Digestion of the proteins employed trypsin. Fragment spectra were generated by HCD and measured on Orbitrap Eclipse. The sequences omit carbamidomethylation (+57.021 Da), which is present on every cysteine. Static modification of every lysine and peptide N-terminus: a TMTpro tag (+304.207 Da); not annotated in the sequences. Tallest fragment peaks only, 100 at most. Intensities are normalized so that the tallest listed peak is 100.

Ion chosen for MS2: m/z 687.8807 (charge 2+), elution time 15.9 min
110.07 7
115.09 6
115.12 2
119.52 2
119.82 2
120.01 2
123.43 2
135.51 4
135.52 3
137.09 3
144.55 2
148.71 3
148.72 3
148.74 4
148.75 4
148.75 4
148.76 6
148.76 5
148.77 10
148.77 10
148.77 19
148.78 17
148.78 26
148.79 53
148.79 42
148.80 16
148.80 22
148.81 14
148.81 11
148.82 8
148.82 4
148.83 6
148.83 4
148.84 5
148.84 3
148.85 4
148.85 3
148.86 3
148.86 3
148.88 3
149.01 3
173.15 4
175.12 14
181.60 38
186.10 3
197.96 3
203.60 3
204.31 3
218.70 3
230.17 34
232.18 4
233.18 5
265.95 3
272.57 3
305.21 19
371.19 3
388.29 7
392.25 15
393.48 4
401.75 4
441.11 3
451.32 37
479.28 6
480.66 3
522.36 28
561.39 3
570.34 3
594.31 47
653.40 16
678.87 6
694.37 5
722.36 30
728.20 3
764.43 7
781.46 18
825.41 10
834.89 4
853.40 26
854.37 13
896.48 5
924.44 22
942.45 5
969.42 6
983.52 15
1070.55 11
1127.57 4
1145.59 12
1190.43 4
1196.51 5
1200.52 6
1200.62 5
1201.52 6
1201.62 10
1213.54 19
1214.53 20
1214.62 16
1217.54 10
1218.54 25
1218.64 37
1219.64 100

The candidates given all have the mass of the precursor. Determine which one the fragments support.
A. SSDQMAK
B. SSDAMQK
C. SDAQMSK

A, sequence SSDQMAK.

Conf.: near certain
Marked peaks:
m/z 305.21: whole tag
m/z 392.25: b1
m/z 451.32: y1
m/z 479.28: b2
m/z 522.36: y2
m/z 594.31: b3
m/z 653.40: y3
m/z 678.87: parent-H2O^2
m/z 694.37: a4
m/z 722.36: b4
m/z 764.43: y4-NH3
m/z 781.46: y4
m/z 825.41: a5
m/z 853.40: b5
m/z 896.48: y5
m/z 924.44: b6
m/z 983.52: y6